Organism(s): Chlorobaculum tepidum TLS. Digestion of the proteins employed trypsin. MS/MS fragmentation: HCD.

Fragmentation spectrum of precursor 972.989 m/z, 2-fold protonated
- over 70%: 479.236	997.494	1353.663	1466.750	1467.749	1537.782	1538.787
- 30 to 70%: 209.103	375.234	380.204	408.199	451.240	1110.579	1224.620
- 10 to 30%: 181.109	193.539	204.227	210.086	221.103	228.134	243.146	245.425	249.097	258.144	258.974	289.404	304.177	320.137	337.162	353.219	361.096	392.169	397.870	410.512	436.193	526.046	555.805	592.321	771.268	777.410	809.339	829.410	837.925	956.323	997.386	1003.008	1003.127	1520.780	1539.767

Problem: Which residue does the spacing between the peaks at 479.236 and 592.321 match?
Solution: With a residue mass of 113.084, leucine or isoleucine (L/I) matches the gap of 113.085.

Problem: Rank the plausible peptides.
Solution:
- AAQHALENLGYSSVESIR, 99%

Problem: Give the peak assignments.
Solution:
1538.787 y14 isotope
1467.749 y13 isotope
1466.750 y13
479.236 b5
1353.663 y12
1537.782 y14
997.494 y9
1224.620 y11
408.199 b4
451.240 a5
209.103 internal-HA
380.204 a4
1110.579 y10
375.234 y3
837.925 y15 2+
592.321 b6
777.410 y7
181.109 internal-HA-CO
337.162 internal-AQH
228.134 internal-NL
243.146 a3

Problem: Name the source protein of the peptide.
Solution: Phosphoribosylformylglycinamidine synthase subunit PurS (purS, Q8KCS4), residues 22 to 39.